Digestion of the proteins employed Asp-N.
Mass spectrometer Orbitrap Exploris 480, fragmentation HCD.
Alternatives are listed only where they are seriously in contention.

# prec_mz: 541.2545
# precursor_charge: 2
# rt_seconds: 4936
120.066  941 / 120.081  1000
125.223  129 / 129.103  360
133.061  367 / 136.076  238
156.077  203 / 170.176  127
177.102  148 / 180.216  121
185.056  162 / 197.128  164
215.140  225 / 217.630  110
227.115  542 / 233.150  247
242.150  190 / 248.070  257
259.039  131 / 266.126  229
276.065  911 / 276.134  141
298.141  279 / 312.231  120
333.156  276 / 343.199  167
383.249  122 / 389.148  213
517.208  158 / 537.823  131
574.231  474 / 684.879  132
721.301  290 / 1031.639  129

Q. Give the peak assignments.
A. 120.07 (y1), 120.08 (immonium F), 215.14 (y2-H2O), 233.15 (y2), 242.15 (int LQ), 248.07 (a2), 276.07 (b2), 276.13 (int FQ), 333.16 (int QGF), 343.20 (y3-H2O), 389.15 (b3), 517.21 (b4), 574.23 (b5), 721.30 (b6)

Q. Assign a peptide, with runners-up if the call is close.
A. DC(cam)LQGFQLT
Certainty: firm